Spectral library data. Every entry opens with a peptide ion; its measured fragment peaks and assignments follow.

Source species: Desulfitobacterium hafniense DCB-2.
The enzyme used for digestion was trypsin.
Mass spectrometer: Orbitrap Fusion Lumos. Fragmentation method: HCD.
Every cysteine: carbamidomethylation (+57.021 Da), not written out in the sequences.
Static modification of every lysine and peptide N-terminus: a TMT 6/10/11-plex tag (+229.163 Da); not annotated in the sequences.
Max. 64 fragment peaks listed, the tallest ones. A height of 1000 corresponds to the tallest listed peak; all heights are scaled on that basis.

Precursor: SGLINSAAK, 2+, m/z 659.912
mz 110.072 abund 25
mz 173.151 abund 71
mz 175.120 abund 27
mz 175.157 abund 33
mz 176.161 abund 48
mz 178.249 abund 62
mz 178.256 abund 50
mz 186.154 abund 98
mz 188.161 abund 84
mz 202.083 abund 35 "internal NS"
mz 218.151 abund 29
mz 230.171 abund 1000 "whole tag"
mz 273.121 abund 26 "internal NSA"
mz 287.194 abund 26
mz 289.209 abund 98 "a1"
mz 291.172 abund 25
mz 315.168 abund 27 "internal INS"
mz 315.261 abund 36
mz 317.204 abund 138 "b1"
mz 343.256 abund 33
mz 344.215 abund 31
mz 346.231 abund 77 "a2"
mz 374.226 abund 369 "b2"
mz 376.278 abund 311 "y1"
mz 415.253 abund 31
mz 418.264 abund 27
mz 447.316 abund 219 "y2"
mz 459.316 abund 412 "a3"
mz 486.327 abund 26
mz 487.311 abund 558 "b3"
mz 518.353 abund 119 "y3"
mz 572.400 abund 105 "a4"
mz 581.338 abund 26
mz 600.395 abund 219 "b4"
mz 605.385 abund 182 "y4"
mz 609.329 abund 29
mz 619.335 abund 53
mz 628.340 abund 57
mz 631.364 abund 30
mz 651.404 abund 29 "p-NH3²⁺"
mz 686.444 abund 50 "a5"
mz 702.402 abund 43 "y5-NH3"
mz 714.438 abund 258 "b5"
mz 719.429 abund 226 "y5"
mz 773.476 abund 97 "a6"
mz 783.460 abund 34 "b6-H2O"
mz 787.438 abund 28
mz 797.432 abund 24
mz 801.471 abund 181 "b6"
mz 832.513 abund 124 "y6"
mz 844.512 abund 71 "a7"
mz 854.497 abund 42 "b7-H2O"
mz 872.508 abund 126 "b7"
mz 943.546 abund 75 "b8"
mz 961.556 abund 39
mz 1002.618 abund 60 "y8"
mz 1079.535 abund 28
mz 1089.652 abund 103
mz 1143.673 abund 41
mz 1144.665 abund 42
mz 1146.678 abund 58
mz 1160.691 abund 188
mz 1161.688 abund 232
mz 1163.698 abund 210
Certainty: near certain

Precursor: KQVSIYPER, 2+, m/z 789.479
mz 136.077 abund 67 "Imm-Y"
mz 158.137 abund 49
mz 159.134 abund 46
mz 175.120 abund 449 "y1"
mz 176.161 abund 47
mz 188.161 abund 50
mz 199.109 abund 62 "internal PE-CO"
mz 227.104 abund 102 "internal PE"
mz 230.172 abund 368 "whole tag"
mz 244.131 abund 52
mz 341.184 abund 55
mz 358.250 abund 61
mz 384.190 abund 290 "y3-NH3"
mz 393.787 abund 83
mz 401.217 abund 202 "y3"
mz 407.784 abund 89
mz 429.306 abund 51
mz 437.303 abund 87
mz 442.295 abund 56 "b4-H2O²⁺"
mz 451.300 abund 437 "b4²⁺"
mz 493.845 abund 242
mz 507.843 abund 256 "b5²⁺"
mz 547.254 abund 79 "y4-NH3"
mz 558.364 abund 47
mz 559.437 abund 79 "a1"
mz 564.281 abund 124 "y4"
mz 575.377 abund 105
mz 587.432 abund 188 "b1"
mz 589.375 abund 199 "b6²⁺"
mz 657.432 abund 51
mz 677.365 abund 48 "y5"
mz 687.497 abund 63 "a2"
mz 715.491 abund 190 "b2"
mz 743.467 abund 51
mz 744.465 abund 61
mz 764.398 abund 114 "y6"
mz 780.474 abund 55 "p-H2O²⁺"
mz 780.966 abund 118 "p-NH3²⁺"
mz 786.566 abund 92 "a3"
mz 814.560 abund 156 "b3"
mz 829.554 abund 54
mz 856.553 abund 81
mz 857.549 abund 93
mz 863.467 abund 97 "y7"
mz 873.598 abund 74 "a4"
mz 883.582 abund 88 "b4-H2O"
mz 901.593 abund 385 "b4"
mz 986.682 abund 198 "a5"
mz 991.526 abund 166 "y8"
mz 992.618 abund 48
mz 996.665 abund 45 "b5-H2O"
mz 1014.677 abund 237 "b5"
mz 1019.616 abund 116
mz 1020.613 abund 143
mz 1023.621 abund 53
mz 1149.746 abund 109 "a6"
mz 1177.741 abund 206 "b6"
mz 1348.784 abund 162
mz 1375.839 abund 57
mz 1402.799 abund 218
mz 1405.807 abund 83
mz 1419.823 abund 863
mz 1420.821 abund 1000
mz 1423.829 abund 411
Certainty: near certain

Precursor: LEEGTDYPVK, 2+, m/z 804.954
mz 110.072 abund 51
mz 136.077 abund 82 "Imm-Y"
mz 156.078 abund 28
mz 169.135 abund 39
mz 173.151 abund 86
mz 175.120 abund 44
mz 176.161 abund 47
mz 178.252 abund 234
mz 186.154 abund 79
mz 188.161 abund 64
mz 221.161 abund 40
mz 230.172 abund 1000 "whole tag"
mz 248.182 abund 28
mz 251.104 abund 24
mz 315.262 abund 199 "a1"
mz 331.256 abund 24
mz 343.257 abund 221 "b1"
mz 345.200 abund 30
mz 376.279 abund 488 "y1"
mz 386.263 abund 31
mz 406.269 abund 25
mz 414.274 abund 23
mz 417.284 abund 59
mz 418.282 abund 31
mz 444.306 abund 66 "a2"
mz 472.301 abund 289 "b2"
mz 473.331 abund 29
mz 475.348 abund 49 "y2"
mz 541.366 abund 26
mz 572.401 abund 472 "y3"
mz 573.349 abund 79 "a3"
mz 580.348 abund 27
mz 601.344 abund 182 "b3"
mz 658.365 abund 84 "b4"
mz 719.419 abund 29
mz 731.420 abund 44 "a5"
mz 735.466 abund 374 "y4"
mz 741.403 abund 23 "b5-H2O"
mz 747.410 abund 24
mz 748.416 abund 29
mz 753.447 abund 37
mz 759.415 abund 77 "b5"
mz 782.938 abund 24
mz 795.948 abund 34 "p-H2O²⁺"
mz 802.456 abund 82
mz 830.414 abund 23
mz 850.495 abund 43 "y5"
mz 856.430 abund 52 "b6-H2O"
mz 874.441 abund 941 "b6"
mz 990.548 abund 29 "y7-H2O"
mz 1008.563 abund 60 "y7"
mz 1009.510 abund 99 "a7"
mz 1019.495 abund 30 "b7-H2O"
mz 1037.505 abund 283 "b7"
mz 1134.558 abund 67 "b8"
mz 1137.605 abund 54 "y8"
mz 1205.627 abund 41 "a9"
mz 1233.628 abund 68 "b9"
mz 1248.641 abund 24 "y9-H2O"
mz 1266.650 abund 81 "y9"
mz 1379.732 abund 38
mz 1435.764 abund 28
mz 1450.771 abund 79
mz 1453.780 abund 129
Certainty: near certain

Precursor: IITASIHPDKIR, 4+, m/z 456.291
mz 110.072 abund 558 "Imm-H"
mz 136.077 abund 55
mz 166.062 abund 33
mz 173.130 abund 48
mz 173.151 abund 55
mz 175.120 abund 213 "y1"
mz 175.157 abund 49
mz 178.253 abund 99
mz 229.168 abund 117
mz 230.172 abund 661 "whole tag"
mz 247.198 abund 39
mz 248.645 abund 35
mz 301.246 abund 40
mz 315.262 abund 175 "a1"
mz 323.236 abund 148 "y3²⁺"
mz 329.233 abund 165
mz 342.254 abund 56
mz 343.257 abund 531 "b1"
mz 344.216 abund 161
mz 357.228 abund 1000
mz 376.278 abund 166
mz 380.750 abund 42 "y4²⁺"
mz 420.764 abund 42 "y5-NH3²⁺"
mz 428.303 abund 281
mz 428.346 abund 50 "a2"
mz 429.277 abund 556 "y5²⁺"
mz 433.300 abund 202
mz 442.326 abund 33
mz 471.315 abund 41
mz 476.808 abund 34
mz 489.363 abund 41
mz 496.282 abund 98
mz 497.806 abund 161 "y6²⁺"
mz 499.835 abund 34
mz 513.363 abund 74
mz 539.379 abund 84 "b3-H2O"
mz 540.338 abund 75
mz 557.390 abund 176 "b3"
mz 570.348 abund 45 "internal PDK"
mz 579.338 abund 33
mz 597.866 abund 36 "y8²⁺"
mz 598.366 abund 37 "y8²⁺ M+1"
mz 605.863 abund 39
mz 615.370 abund 190
mz 623.375 abund 37
mz 628.428 abund 183 "b4"
mz 631.380 abund 72
mz 633.384 abund 36 "y9²⁺"
mz 641.386 abund 56
mz 645.465 abund 36 "y3"
mz 686.444 abund 60
mz 687.464 abund 44 "a5"
mz 697.448 abund 123 "b5-H2O"
mz 700.418 abund 54
mz 702.427 abund 48
mz 703.428 abund 53
mz 714.439 abund 198
mz 715.459 abund 273 "b5"
mz 742.401 abund 32
mz 810.533 abund 41 "b6-H2O"
mz 813.507 abund 55
mz 840.518 abund 41 "y5-NH3"
mz 857.545 abund 170 "y5"
mz 1052.592 abund 34
Certainty: near certain